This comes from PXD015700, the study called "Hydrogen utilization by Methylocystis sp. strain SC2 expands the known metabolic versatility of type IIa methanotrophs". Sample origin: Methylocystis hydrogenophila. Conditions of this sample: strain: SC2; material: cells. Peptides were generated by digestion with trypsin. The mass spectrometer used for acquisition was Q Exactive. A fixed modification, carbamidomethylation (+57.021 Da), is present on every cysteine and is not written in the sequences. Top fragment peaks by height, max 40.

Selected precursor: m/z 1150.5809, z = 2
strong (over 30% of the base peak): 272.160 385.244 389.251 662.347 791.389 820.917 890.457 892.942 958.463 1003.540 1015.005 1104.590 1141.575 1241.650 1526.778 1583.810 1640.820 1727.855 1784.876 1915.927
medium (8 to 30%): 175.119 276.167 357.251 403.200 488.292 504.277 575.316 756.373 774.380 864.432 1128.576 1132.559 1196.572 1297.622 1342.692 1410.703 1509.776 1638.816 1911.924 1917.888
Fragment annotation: 175.119 is y1 +R, 276.167 is y2 +T, 389.251 is y3 +I, 504.277 is y4 +D, 575.316 is y5 +A, 662.347 is y6 +S, 791.389 is y7 +E, 890.457 is y8 +V, 1003.540 is y9 +L, 1104.590 is y10 +T, 1241.650 is y11 +H, 1342.692 is y12 +T, 1526.778 is y14 +PS, 1583.810 is y15 +G, 1640.820 is y16 +G, 820.917 is y16 2+, 1727.855 is y17 +S, 864.432 is y17 2+, 1784.876 is y18 +G, 892.942 is y18 2+, 1915.927 is y19 +M, 1015.005 is y20 2+ +I, 272.160 is b3 +TGI, 385.244 is b4 +I, 774.380 is b9, 958.463 is b11 +PS, 1196.572 is b13 +TH, 1297.622 is b14 +T, 1410.703 is b15 +L, 1509.776 is b16 +V, 1638.816 is b17 +E, 1911.924 is b20 +SAD, 756.373 is b9-H2O, 357.251 is a4, 1141.575 is precursor-H2O 2+
Candidate: TGIIMGSGGPSTHTLVESADITR
Probability: 99%
Modifications: none | Elemental formula: C96H162N28O35S | Monoisotopic mass: 2299.1478 Da | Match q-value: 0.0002 | Measured neutral mass: 2299.147 Da | Residues the ladder does not order: T1-I3, P10-S11